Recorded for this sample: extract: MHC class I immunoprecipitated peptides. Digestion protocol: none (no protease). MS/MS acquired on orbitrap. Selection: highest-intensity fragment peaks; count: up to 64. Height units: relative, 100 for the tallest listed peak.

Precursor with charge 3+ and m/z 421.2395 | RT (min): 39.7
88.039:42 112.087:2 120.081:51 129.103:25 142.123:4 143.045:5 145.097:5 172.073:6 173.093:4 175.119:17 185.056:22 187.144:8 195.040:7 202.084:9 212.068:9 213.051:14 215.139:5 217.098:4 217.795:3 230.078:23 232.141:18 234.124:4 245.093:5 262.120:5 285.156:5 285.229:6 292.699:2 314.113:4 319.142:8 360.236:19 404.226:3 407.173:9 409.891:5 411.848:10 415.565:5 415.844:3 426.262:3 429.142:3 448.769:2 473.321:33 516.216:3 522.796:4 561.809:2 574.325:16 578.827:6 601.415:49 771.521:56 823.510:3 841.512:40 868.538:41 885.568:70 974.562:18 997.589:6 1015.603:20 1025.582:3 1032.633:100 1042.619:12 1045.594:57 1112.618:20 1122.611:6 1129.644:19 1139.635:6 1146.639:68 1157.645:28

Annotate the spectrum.
175.119 (y1), 232.141 (y2), 360.236 (y3), 473.321 (y4), 601.415 (y5), 771.521 (y7), 885.568 (y8), 1032.633 (y9), 230.078 (b2), 292.699 (y5-NH3^2+), 868.538 (y8-NH3), 1015.603 (y9-NH3), 1129.644 (y10-NH3), 212.068 (b2-H2O), 213.051 (b2-NH3), 88.039 (a1), 202.084 (a2), 415.565 (precursor-NH3^3+), 172.073 (NG internal), 234.124 (NF-CO internal), 262.120 (NF internal), 285.156 (NGI internal), 319.142 (FNG internal), 112.087 (immonium R-NH3), 120.081 (immonium F)

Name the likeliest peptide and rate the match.
DNFNGIKIKGR
P(correct): 0.99